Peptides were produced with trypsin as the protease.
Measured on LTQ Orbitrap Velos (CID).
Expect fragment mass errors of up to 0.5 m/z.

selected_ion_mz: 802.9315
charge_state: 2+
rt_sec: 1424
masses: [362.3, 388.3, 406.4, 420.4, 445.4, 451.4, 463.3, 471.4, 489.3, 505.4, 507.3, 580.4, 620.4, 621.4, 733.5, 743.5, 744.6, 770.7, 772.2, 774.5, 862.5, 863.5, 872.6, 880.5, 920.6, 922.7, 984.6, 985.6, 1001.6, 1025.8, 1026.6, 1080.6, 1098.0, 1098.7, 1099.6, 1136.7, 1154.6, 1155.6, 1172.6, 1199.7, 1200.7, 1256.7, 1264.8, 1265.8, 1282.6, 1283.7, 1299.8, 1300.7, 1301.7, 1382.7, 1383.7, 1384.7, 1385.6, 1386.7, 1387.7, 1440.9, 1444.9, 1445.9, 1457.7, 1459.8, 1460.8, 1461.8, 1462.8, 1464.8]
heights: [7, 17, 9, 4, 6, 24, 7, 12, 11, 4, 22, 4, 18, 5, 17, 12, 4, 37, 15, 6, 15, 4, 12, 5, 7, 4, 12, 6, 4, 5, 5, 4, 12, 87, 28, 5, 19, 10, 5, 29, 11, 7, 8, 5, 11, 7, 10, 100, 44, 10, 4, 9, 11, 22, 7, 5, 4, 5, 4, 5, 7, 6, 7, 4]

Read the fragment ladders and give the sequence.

Neutral precursor mass: 1603.848 Da, from m/z 802.9315 at charge 2+.

y series, reading in from the C-terminus, initial value water plus a proton (19.018):
y1 451.4: +432.4 = K(+304.21)
y2 580.4: +129.0 = E
y3 743.5: +163.1 = Y
y4 872.6: +129.1 = E
y5 1001.6: +129.0 = E
y6 1098.7: +97.1 = P
y7 1199.7: +101.0 = T
Last y ion to MH+: 405.2 = T with the terminal +304.21

b series, read from the N-terminus, starting from a proton (1.007):
b1 406.4: +405.4 = T with the terminal +304.21
b2 507.3: +100.9 = T
b4 733.5: +226.2 = a gap that could be E + P, or L/I + L/I
b5 862.5: +129.0 = E
b7 1154.6: +292.1 = a gap that could be E + Y
From the final b ion to the full peptide (MH+, water subtracted): 432.2 = K(+304.21)

The spectrum matches [iTRAQ8plex]-TTPEEYEK[iTRAQ8plex], whose calculated mass is 1603.855 Da.

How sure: 99%
Explained peaks: 1098.7 y6; 1199.7 y7; 1099.6 y6 iso1; 451.4 y1; 507.3 b2; 1154.6 b7; 733.5 b4; 862.5 b5; 872.6 y4; 743.5 y3; 984.6 y5-NH3; 1200.7 y7 iso1; 489.3 b2-H2O; 1155.6 b7 iso1; 406.4 b1; 985.6 y5-NH3 iso1; 1136.7 b7-H2O; 744.6 y3 iso1; 580.4 y2; 1001.6 y5; 863.5 b5 iso1; 1080.6 y6-H2O